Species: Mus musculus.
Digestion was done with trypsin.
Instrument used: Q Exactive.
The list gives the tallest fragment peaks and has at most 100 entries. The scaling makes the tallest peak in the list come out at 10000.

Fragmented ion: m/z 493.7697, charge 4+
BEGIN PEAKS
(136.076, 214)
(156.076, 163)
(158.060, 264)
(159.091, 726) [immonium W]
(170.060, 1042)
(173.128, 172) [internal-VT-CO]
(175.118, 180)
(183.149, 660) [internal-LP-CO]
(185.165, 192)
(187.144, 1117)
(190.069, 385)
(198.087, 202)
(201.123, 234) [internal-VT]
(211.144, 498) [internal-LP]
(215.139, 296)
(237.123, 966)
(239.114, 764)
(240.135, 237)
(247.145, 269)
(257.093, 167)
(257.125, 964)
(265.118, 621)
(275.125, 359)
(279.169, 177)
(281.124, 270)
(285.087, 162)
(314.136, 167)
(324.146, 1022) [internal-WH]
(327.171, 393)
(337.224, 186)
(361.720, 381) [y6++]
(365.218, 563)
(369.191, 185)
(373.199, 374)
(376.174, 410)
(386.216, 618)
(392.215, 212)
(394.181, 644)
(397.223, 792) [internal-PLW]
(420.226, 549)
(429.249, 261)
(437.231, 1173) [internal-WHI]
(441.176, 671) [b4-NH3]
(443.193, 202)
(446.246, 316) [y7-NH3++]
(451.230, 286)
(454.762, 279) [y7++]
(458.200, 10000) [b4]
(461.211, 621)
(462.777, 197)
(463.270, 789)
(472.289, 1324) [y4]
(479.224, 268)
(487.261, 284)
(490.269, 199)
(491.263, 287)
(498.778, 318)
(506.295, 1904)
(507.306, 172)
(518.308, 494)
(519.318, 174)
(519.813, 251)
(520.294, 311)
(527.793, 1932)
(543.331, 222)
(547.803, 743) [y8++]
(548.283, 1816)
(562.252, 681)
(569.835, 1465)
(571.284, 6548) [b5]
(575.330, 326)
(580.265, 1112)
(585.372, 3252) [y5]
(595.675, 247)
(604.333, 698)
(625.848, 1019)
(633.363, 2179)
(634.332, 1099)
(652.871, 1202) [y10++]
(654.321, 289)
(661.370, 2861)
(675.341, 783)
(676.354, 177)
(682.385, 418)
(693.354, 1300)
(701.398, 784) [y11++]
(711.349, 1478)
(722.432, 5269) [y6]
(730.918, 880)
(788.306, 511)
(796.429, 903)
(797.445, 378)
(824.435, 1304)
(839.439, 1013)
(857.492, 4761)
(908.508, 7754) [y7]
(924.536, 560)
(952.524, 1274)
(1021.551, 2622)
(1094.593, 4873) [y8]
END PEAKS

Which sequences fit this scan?
#1 REGDLPPLWWHIVTRP - firm

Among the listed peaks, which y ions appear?
y4, y5, y6, y7, y8, y10 and y11.